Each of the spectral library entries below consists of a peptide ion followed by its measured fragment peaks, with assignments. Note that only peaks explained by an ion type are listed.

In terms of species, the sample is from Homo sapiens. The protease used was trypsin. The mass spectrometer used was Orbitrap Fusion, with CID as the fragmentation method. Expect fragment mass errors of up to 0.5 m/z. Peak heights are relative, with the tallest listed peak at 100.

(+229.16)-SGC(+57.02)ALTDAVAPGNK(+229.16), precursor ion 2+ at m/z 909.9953
peak_mz:473.2 | int:3 | label:y2-NH3; peak_mz:490.3 | int:5 | label:y2; peak_mz:534.2 | int:7 | label:b3;
peak_mz:577.2 | int:5 | label:a4; peak_mz:605.2 | int:11 | label:b4; peak_mz:643.4 | int:4 | label:y11^2;
peak_mz:644.3 | int:100 | label:y4; peak_mz:690.3 | int:4 | label:a5; peak_mz:715.4 | int:54 | label:y5;
peak_mz:718.3 | int:15 | label:b5; peak_mz:814.3 | int:9 | label:y6; peak_mz:819.2 | int:10 | label:b6;
peak_mz:885.4 | int:45 | label:y7; peak_mz:900.9 | int:15 | label:precursor-H2O^2; peak_mz:934.3 | int:74 | label:b7;
peak_mz:1000.4 | int:10 | label:y8; peak_mz:1005.2 | int:25 | label:b8; peak_mz:1006.3 | int:6 | label:b8 iso1;
peak_mz:1076.3 | int:4 | label:a9; peak_mz:1101.4 | int:14 | label:y9; peak_mz:1104.2 | int:41 | label:b9;
peak_mz:1105.1 | int:14 | label:b9 iso1; peak_mz:1157.3 | int:3 | label:b10-H2O; peak_mz:1175.3 | int:67 | label:b10;
peak_mz:1176.3 | int:18 | label:b10 iso1; peak_mz:1285.4 | int:5 | label:y11; peak_mz:1443.7 | int:5 | label:b13;
peak_mz:1444.6 | int:3 | label:b13 iso1
How sure: 0.99

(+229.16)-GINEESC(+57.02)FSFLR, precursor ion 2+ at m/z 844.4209
peak_mz:400.3 | int:17 | label:b2; peak_mz:514.3 | int:26 | label:b3; peak_mz:615.3 | int:13 | label:a4;
peak_mz:643.3 | int:37 | label:b4; peak_mz:669.4 | int:14 | label:y5; peak_mz:772.3 | int:64 | label:b5;
peak_mz:773.5 | int:17 | label:b5 iso1; peak_mz:829.4 | int:51 | label:y6; peak_mz:835.5 | int:100 | label:precursor-H2O^2;
peak_mz:859.3 | int:28 | label:b6; peak_mz:916.2 | int:55 | label:y7; peak_mz:1019.3 | int:28 | label:b7;
peak_mz:1045.2 | int:44 | label:y8; peak_mz:1166.4 | int:16 | label:b8; peak_mz:1174.2 | int:17 | label:y9;
peak_mz:1288.3 | int:40 | label:y10; peak_mz:1400.5 | int:23 | label:b10; peak_mz:1513.8 | int:34 | label:b11
How sure: 0.99

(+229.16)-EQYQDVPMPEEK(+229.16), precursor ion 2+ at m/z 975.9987
peak_mz:376.3 | int:6 | label:y1; peak_mz:505.4 | int:7 | label:y2; peak_mz:622.3 | int:2 | label:a3;
peak_mz:650.3 | int:5 | label:b3; peak_mz:731.4 | int:29 | label:y4; peak_mz:732.4 | int:3 | label:y4 iso1;
peak_mz:761.2 | int:16 | label:b4-NH3; peak_mz:778.3 | int:8 | label:b4; peak_mz:862.5 | int:5 | label:y5;
peak_mz:893.5 | int:100 | label:b5; peak_mz:959.6 | int:67 | label:y6; peak_mz:967.1 | int:7 | label:precursor-H2O^2;
peak_mz:992.4 | int:36 | label:b6; peak_mz:1058.5 | int:52 | label:y7; peak_mz:1220.2 | int:13 | label:b8;
peak_mz:1221.2 | int:5 | label:b8 iso1; peak_mz:1301.5 | int:3 | label:y9; peak_mz:1464.7 | int:5 | label:y10;
peak_mz:1592.9 | int:2 | label:y11; peak_mz:1593.8 | int:1 | label:y11 iso1
How sure: 0.99